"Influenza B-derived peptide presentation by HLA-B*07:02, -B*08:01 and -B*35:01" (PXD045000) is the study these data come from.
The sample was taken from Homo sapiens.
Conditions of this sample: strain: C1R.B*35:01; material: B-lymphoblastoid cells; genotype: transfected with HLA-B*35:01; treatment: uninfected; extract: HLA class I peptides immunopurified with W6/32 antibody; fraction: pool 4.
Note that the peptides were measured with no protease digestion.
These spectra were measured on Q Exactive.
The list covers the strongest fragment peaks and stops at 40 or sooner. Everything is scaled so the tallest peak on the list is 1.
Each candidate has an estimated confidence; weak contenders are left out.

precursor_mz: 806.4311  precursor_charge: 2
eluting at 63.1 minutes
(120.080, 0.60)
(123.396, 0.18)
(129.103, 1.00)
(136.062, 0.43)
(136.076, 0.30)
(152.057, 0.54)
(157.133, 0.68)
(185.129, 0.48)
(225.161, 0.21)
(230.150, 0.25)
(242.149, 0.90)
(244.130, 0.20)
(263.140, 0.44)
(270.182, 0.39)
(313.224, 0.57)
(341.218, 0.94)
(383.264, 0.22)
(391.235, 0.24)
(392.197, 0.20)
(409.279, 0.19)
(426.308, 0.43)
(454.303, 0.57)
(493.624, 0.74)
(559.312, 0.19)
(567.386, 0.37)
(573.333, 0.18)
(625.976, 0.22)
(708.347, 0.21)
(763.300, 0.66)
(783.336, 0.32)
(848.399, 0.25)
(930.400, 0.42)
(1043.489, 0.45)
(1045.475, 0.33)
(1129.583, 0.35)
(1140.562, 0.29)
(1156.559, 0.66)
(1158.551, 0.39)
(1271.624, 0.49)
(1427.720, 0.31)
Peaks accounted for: 263.140 -> y2, 391.235 -> y3, 1045.475 -> y8, 1158.551 -> y9, 1271.624 -> y10, 1427.720 -> y12, 185.129 -> b2, 242.149 -> b3, 341.218 -> b4, 454.303 -> b5, 567.386 -> b6, 157.133 -> a2, 313.224 -> a4, 426.308 -> a5, 230.150 -> int TK, 270.182 -> int IGV, 383.264 -> int IGVL, 120.080 -> F immonium, 136.076 -> Y immonium
Rank 1: AIGVLIYM(ox)DQTKFP
Estimated probability: 99%
Elemental formula: C75H118N16O21S | Precursor mass error: +6.1 ppm | Share of listed intensity explained: 53% | Bonds covered: 7 of 13 | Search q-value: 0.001 | From protein: Transferrin receptor protein 1 (TFRC, P02786) | Protein's organism: Homo sapiens | Precursor neutral mass: 1610.848 Da | Order not shown by the fragments: A1-I2, Y7-T11, F13-P14